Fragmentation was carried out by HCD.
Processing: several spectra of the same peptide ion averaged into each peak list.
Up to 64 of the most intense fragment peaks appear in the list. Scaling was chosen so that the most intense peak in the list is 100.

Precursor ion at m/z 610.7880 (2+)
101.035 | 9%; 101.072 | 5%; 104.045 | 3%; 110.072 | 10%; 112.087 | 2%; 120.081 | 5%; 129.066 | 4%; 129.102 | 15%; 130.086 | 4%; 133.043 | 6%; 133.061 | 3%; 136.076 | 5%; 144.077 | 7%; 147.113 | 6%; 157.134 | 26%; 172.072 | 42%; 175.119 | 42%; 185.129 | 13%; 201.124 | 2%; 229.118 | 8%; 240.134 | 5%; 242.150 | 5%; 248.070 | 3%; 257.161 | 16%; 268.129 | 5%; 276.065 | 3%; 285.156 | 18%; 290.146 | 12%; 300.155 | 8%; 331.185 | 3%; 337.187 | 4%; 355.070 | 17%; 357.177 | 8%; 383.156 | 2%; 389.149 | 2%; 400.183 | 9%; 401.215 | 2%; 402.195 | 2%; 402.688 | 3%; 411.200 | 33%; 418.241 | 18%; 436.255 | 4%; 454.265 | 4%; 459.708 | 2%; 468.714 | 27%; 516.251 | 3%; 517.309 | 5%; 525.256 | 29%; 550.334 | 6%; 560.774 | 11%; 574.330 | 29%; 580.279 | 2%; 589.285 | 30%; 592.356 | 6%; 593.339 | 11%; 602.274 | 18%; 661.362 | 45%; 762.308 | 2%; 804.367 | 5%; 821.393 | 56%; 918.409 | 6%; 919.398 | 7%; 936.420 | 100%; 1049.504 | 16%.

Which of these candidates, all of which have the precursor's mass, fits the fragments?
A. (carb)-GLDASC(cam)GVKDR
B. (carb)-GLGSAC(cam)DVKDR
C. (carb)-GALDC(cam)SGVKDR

Candidate C, (carb)-GALDC(cam)SGVKDR. Matched b and y ions: 10 for A, 6 for B and 18 for C.

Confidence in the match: 99%
Fragment assignments:
101.04 → b(1)
112.09 → immonium R-NH3
133.04 → immonium C(cam)
144.08 → a(2)
157.13 → AL-CO internal
172.07 → b(2)
175.12 → y(1)
185.13 → AL internal
201.12 → LD-CO internal
229.12 → LD internal
248.07 → C(cam)S internal
257.16 → a(3)
276.07 → DC(cam) internal
285.16 → b(3)
290.15 → y(2)
300.16 → ALD internal
331.19 → y(6)++
389.15 → LDC(cam) internal
400.18 → b(4)
401.22 → y(3)-NH3
402.20 → y(7)-H2O++
402.69 → y(7)-NH3++
411.20 → y(7)++
418.24 → y(3)
459.71 → y(8)-H2O++
468.71 → y(8)++
516.25 → y(9)-H2O++
517.31 → y(4)
525.26 → y(9)++
560.77 → y(10)++
574.33 → y(5)
602.27 → p-NH3++
661.36 → y(6)
804.37 → y(7)-NH3
821.39 → y(7)
918.41 → y(8)-H2O
919.40 → y(8)-NH3
936.42 → y(8)
1049.50 → y(9)